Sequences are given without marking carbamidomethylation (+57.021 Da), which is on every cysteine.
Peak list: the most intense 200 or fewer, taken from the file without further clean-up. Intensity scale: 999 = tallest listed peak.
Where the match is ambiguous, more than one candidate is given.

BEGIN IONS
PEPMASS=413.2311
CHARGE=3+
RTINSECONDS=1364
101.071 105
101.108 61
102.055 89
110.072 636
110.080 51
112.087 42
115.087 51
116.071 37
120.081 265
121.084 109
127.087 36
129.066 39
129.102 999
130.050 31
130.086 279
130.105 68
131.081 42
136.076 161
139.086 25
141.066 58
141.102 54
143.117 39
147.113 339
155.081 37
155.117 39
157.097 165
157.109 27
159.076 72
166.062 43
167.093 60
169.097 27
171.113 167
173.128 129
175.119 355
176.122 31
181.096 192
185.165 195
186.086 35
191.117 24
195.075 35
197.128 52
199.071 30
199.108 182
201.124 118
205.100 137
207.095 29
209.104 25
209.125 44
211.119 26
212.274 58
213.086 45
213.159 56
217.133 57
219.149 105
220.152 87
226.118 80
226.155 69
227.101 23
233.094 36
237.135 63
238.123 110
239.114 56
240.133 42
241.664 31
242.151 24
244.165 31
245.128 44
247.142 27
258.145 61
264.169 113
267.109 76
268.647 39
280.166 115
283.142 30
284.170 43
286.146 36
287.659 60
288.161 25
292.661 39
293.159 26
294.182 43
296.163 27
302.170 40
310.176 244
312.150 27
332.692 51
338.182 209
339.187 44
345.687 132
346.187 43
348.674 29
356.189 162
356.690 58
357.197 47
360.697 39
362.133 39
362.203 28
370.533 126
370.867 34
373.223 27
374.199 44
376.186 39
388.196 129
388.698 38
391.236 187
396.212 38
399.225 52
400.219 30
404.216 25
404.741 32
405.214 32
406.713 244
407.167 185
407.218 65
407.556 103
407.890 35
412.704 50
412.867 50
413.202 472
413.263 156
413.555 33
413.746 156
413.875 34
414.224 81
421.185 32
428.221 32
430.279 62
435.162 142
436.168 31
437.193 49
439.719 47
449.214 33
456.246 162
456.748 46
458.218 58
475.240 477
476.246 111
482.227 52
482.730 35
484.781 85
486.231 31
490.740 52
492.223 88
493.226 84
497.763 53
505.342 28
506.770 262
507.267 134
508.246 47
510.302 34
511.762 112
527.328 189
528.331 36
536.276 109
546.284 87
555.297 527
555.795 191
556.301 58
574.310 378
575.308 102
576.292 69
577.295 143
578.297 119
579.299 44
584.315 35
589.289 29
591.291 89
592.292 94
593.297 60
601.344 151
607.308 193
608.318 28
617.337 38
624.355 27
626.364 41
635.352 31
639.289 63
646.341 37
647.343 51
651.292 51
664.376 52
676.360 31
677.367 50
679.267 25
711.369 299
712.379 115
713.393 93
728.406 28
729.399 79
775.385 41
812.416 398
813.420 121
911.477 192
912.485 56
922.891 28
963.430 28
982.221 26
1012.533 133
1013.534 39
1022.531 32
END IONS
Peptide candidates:
1. KPTVTHVHYR (very strong, 99%)
Modifications: none; Elemental formula: C56H88N18O14; Bonds covered: 9 of 9; Protein: Acyl-CoA:lysophosphatidylglycerol acyltransferase 1 (Lpgat1, Q91YX5); Organism: Mus musculus; Measured neutral mass: 1236.671 Da; Residues the ladder does not order: none
Annotation: immonium H 110.072 | y9 2+ 555.297 | y3 475.240 | y6 812.416 | y4 574.310 | y1 175.119 | y5 711.369 | y8 2+ 506.770 | b3-NH3 310.176 | y6 2+ 406.713 | y2 338.182 | internal PT-H2O 181.096 | y7 911.477 | y9 2+ isotope 555.795 | internal PT 199.108 | internal PT-CO 171.113 | y7 2+ 456.246 | y5 2+ 356.189 | immonium Y 136.076 | y8 1012.533 | internal TV-CO 173.128 | y9 3+ 370.533 | y6 isotope 813.420 | internal TV 201.124 | y5 isotope 712.379 | y3 isotope 476.246 | y3 2+ 238.123 | precursor-NH3 3+ 407.556 | y4 isotope 575.308 | b2 226.155 | y6 2+ isotope 407.218 | internal HV 237.135 | a1 101.108 | y4 2+ 287.659 | y3-NH3 458.218 | y4-H2O 556.301 | y5 2+ isotope 356.690 | internal TH 239.114 | y7 isotope 912.485 | y8-H2O 2+ 497.763 | b6 664.376 | internal PTVT 399.225 | b6 2+ 332.692 | y7 2+ isotope 456.748 | y2 isotope 339.187 | immonium R-NH3 112.087 | internal TVT 302.170 | y8 isotope 1013.534 | precursor-NH3 3+ isotope 407.890 | y9 3+ isotope 370.867 | y1 isotope 176.122 | internal PTVTHV 635.352 | y1-H2O 157.109 | b7-H2O 2+ 373.223 | internal TH-CO 211.119 | y4 2+ isotope 288.161

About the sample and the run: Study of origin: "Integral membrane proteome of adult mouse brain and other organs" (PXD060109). This one is from Mus musculus. Sample conditions: genotype: wild type; material: bladder; extract: integral membrane fraction (carbonate-extracted); time: adult. The protein sample was treated with trypsin for digestion.